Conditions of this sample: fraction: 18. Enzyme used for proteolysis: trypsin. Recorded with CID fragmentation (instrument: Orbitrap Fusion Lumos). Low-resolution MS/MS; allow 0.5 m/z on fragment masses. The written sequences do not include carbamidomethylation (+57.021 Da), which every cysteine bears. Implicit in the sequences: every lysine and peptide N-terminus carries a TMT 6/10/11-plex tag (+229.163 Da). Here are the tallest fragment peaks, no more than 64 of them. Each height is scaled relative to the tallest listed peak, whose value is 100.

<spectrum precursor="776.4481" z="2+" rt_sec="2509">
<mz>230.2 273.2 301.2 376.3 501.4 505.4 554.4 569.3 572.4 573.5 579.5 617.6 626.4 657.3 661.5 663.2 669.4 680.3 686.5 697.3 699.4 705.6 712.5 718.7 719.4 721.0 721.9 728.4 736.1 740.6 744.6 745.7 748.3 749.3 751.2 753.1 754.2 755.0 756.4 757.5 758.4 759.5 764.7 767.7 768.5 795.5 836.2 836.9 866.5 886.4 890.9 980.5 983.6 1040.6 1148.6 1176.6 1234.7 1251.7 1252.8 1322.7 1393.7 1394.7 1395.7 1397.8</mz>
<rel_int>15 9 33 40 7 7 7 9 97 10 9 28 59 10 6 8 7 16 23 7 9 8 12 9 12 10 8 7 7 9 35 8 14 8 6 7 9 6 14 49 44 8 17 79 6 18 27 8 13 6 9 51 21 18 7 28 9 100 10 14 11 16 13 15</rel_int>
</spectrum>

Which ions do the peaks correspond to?
376.3 [y1 +K] | 572.4 [y3 +PV] | 686.5 [y4 +N] | 757.5 [y5 +A] | 886.4 [y6 +E] | 983.6 [y7 +P] | 1040.6 [y8 +G] | 1251.7 [y10 +PN] | 626.4 [y10^2+] | 301.2 [b1 +A] | 569.3 [b4 +PNG] | 795.5 [b6 +PE] | 866.5 [b7 +A] | 980.5 [b8 +N] | 1176.6 [b10 +PV] | 554.4 [y3-18] | 669.4 [y4-17] | 1234.7 [y10-17] | 273.2 [a1] | 1148.6 [a10] | 767.7 [p-18^2+] | 573.5 [y3 isotope] | 1252.8 [y10 isotope]

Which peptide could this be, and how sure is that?
APNGPEANPVK 99%

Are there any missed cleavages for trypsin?
None present.